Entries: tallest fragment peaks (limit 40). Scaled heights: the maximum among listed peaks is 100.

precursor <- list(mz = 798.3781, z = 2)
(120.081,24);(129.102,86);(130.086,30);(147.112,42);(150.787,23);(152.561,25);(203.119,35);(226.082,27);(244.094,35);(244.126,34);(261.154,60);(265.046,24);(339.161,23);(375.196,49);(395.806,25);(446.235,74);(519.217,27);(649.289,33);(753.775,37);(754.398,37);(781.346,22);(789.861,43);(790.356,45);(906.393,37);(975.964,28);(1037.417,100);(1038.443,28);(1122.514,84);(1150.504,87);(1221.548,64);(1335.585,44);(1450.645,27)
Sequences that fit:
  TRDEFEQMIANNK (prob. 0.99)
Modified residues: none
Calculated mass: 1594.7410 Da
Error: +0.4 ppm
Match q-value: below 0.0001
From protein: Guanylate kinase (gmk, A0ABN3Z819)
Observed mass: 1594.742 Da
Annotation:
| m/z | ion |
|---|---|
| 120.081 | imm. F |
| 129.102 | y1-H2O+ |
| 130.086 | y1-NH3+ |
| 147.112 | y1+ |
| 244.126 | y2-NH3+ |
| 261.154 | y2+ |
| 375.196 | y3+ |
| 446.235 | y4+ |
| 519.217 | b8++ |
| 649.289 | b5+ |
| 789.861 | precursor-NH3++ |
| 790.356 | precursor-NH3++ isotope |
| 906.393 | b7+ |
| 1037.417 | b8+ |
| 1122.514 | a9+ |
| 1150.504 | b9+ |
| 1221.548 | b10+ |
| 1335.585 | b11+ |

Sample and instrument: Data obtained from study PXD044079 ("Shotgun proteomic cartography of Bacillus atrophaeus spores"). The biological material was derived from Bacillus atrophaeus ATCC 9372. Sample details: strain: ATCC 9372; material: spores; extract: SDS-PAGE single band, trypsin digest. Peptides were generated by digestion with trypsin. Mass spectrometer: Q Exactive HF.